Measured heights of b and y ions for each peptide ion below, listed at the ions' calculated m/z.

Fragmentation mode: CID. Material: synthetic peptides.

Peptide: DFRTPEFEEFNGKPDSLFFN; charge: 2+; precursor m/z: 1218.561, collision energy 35
[
419.20 : 30 b3
427.20 : 20 y3
520.25 : 60 b4
627.31 : 20 y5
707.84 : 80 y12^2+
746.35 : 120 b6
799.37 : 10 b13^2+
839.39 : 290 y7
847.89 : 30 b14^2+
893.42 : 110 b7
905.41 : 110 b15^2+
948.92 : 30 b16^2+
967.49 : 30 y8
1005.47 : 70 b17^2+
1009.46 : 10 y17^2+
1022.46 : 220 b8
1024.51 : 80 y9
1079.00 : 60 b18^2+
1087.51 : 40 y18^2+
1138.55 : 70 y10
1151.50 : 240 b9
1152.53 : 1000 b19^2+
1161.05 : 880 y19^2+
1285.62 : 60 y11
1298.57 : 190 b10
1412.61 : 200 b11
1414.66 : 80 y12
1469.63 : 110 b12
1543.71 : 10 y13
1597.73 : 670 b13
1690.77 : 30 y14
1694.78 : 20 b14
1809.81 : 110 b15
1916.87 : 20 y16
]

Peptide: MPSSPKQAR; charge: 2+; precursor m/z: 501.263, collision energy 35
[
175.12 : 40 y1
229.10 : 70 b2
246.16 : 50 y2
300.18 : 70 y5^2+
316.13 : 60 b3
343.70 : 60 y6^2+
374.21 : 70 y3
378.69 : 30 b7^2+
387.22 : 150 y7^2+
403.16 : 80 b4
414.21 : 20 b8^2+
435.74 : 1000 y8^2+
599.36 : 360 y5
628.31 : 20 b6
686.39 : 180 y6
756.37 : 10 b7
773.43 : 290 y7
827.41 : 30 b8
870.48 : 180 y8
]

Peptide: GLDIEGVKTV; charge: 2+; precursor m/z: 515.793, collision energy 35
[
171.11 : 56 b2
219.13 : 451 y2
286.14 : 183 b3
347.23 : 831 y3
399.22 : 183 b4
406.73 : 28 b8^2+
430.74 : 42 y8^2+
446.30 : 85 y4
457.25 : 282 b9^2+
503.32 : 493 y5
528.27 : 211 b5
585.29 : 56 b6
632.36 : 465 y6
684.36 : 1000 b7
745.45 : 127 y7
812.45 : 493 b8
860.47 : 253 y8
913.50 : 394 b9
]

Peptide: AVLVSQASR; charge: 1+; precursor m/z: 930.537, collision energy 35
[
262.15 : 40 y2
284.20 : 380 b3
333.19 : 170 y3
383.27 : 480 b4
461.25 : 340 y4
470.30 : 370 b5
548.28 : 490 y5
598.36 : 450 b6
647.35 : 460 y6
669.39 : 1000 b7
756.43 : 450 b8
760.43 : 410 y7
859.50 : 420 y8
]

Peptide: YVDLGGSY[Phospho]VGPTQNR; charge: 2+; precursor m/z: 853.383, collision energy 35
[
263.14 : 20 b2
289.16 : 40 y2
378.17 : 140 b3
417.22 : 40 y3
491.25 : 40 b4
518.27 : 20 y4
548.27 : 60 b5
579.75 : 10 y10^2+
605.29 : 30 b6
608.26 : 50 y11^2+
615.32 : 370 y5
664.80 : 140 y12^2+
672.34 : 1000 y6
692.33 : 50 b7
722.32 : 150 y13^2+
771.41 : 430 y7
771.85 : 130 y14^2+
935.35 : 180 b8
1014.44 : 200 y8
1034.42 : 440 b9
1091.44 : 180 b10
1101.47 : 140 y9
1158.49 : 290 y10
1215.52 : 520 y11
1289.54 : 20 b12
1328.60 : 70 y12
1417.60 : 40 b13
1443.63 : 60 y13
1531.65 : 20 b14
]

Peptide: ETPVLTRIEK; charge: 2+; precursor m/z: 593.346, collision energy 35
[
231.10 : 11 b2
276.16 : 11 y2
389.24 : 11 y3
478.30 : 1000 y8^2+
528.82 : 129 y9^2+
540.30 : 11 b5
545.34 : 21 y4
646.39 : 75 y5
759.47 : 108 y6
797.45 : 11 b7
858.54 : 21 y7
910.54 : 32 b8
955.59 : 108 y8
1039.58 : 65 b9
]

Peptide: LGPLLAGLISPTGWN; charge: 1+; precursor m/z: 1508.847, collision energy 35
[
565.37 : 40 b6
574.26 : 90 y5
622.39 : 50 b7
661.29 : 130 y6
735.48 : 300 b8
774.38 : 50 y7
848.56 : 460 b9
887.46 : 40 y8
935.59 : 220 b10
944.48 : 130 y9
1015.52 : 80 y10
1032.65 : 20 b11
1128.60 : 50 y11
1133.69 : 80 b12
1190.71 : 80 b13
1241.69 : 20 y12
1338.74 : 170 y13
1376.79 : 1000 b14
1395.76 : 20 y14
]

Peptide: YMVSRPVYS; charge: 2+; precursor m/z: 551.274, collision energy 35
[
269.11 : 120 y2
295.11 : 410 b2
367.69 : 20 b6^2+
394.18 : 110 b3
404.22 : 20 y7^2+
417.22 : 20 b7^2+
465.23 : 170 y4
469.74 : 20 y8^2+
481.21 : 30 b4
498.75 : 560 b8^2+
621.34 : 70 y5
637.31 : 200 b5
708.37 : 450 y6
807.44 : 1000 y7
833.43 : 230 b7
938.48 : 30 y8
996.50 : 40 b8
]

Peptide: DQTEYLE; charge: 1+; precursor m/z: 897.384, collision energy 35
[
424.21 : 20 y3
474.18 : 70 b4
553.25 : 30 y4
637.25 : 350 b5
654.30 : 80 y5
750.33 : 1000 b6
]

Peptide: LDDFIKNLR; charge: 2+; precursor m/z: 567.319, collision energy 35
[
175.12 : 20 y1
229.12 : 30 b2
288.20 : 40 y2
322.22 : 10 y5^2+
344.15 : 110 b3
395.75 : 210 y6^2+
402.25 : 210 y3
453.26 : 1000 y7^2+
491.21 : 110 b4
510.78 : 240 y8^2+
530.34 : 440 y4
604.30 : 50 b5
643.42 : 240 y5
732.39 : 10 b6
790.49 : 110 y6
846.44 : 20 b7
905.52 : 100 y7
959.52 : 30 b8
1020.55 : 20 y8
]

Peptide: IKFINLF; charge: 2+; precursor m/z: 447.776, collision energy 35
[
166.09 : 600 y1
242.19 : 410 b2
251.67 : 20 b4^2+
279.17 : 190 y2
308.69 : 20 b5^2+
365.24 : 160 b6^2+
389.25 : 20 b3
391.23 : 60 y6^2+
393.21 : 400 y3
502.34 : 640 b4
506.30 : 60 y4
616.38 : 150 b5
653.37 : 610 y5
729.47 : 1000 b6
781.46 : 150 y6
]